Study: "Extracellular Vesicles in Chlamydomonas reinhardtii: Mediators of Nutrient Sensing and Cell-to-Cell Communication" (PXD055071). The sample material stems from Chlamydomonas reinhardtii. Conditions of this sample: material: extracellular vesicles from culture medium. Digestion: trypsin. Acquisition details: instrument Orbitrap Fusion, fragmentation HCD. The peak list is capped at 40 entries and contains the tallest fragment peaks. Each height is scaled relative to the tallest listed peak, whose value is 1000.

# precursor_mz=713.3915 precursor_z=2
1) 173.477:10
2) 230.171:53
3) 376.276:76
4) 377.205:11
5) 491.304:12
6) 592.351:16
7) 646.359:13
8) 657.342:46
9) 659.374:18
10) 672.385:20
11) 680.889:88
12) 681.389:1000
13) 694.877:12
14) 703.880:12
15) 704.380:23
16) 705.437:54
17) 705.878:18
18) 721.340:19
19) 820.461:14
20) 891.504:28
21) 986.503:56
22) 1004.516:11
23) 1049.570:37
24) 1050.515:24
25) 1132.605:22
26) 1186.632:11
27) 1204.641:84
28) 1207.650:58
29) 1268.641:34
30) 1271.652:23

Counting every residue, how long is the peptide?
Residue count: 9.

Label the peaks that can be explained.
376.276 = y_1 +K[+229.1629]; 491.304 = y_2 +D; 592.351 = y_3 +T; 705.437 = y_4 +L; 820.461 = y_5 +D; 891.504 = y_6 +A; 1049.570 = y_8 +GT; 377.205 = b_1 +[+229.1629]-M[+15.9949]; 721.340 = b_5; 657.342 = b_5-CH4SO; 986.503 = b_8-CH4SO; 681.389 = parent-CH4SO++; 704.380 = parent-H2O++; 230.171 = intact tag

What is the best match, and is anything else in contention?
[+229.1629]-M[+15.9949]GTADLTDK[+229.1629]
P(correct): 90%
Not ruled out: none

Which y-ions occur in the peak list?
y1, y2, y3, y4, y5, y6 and y8.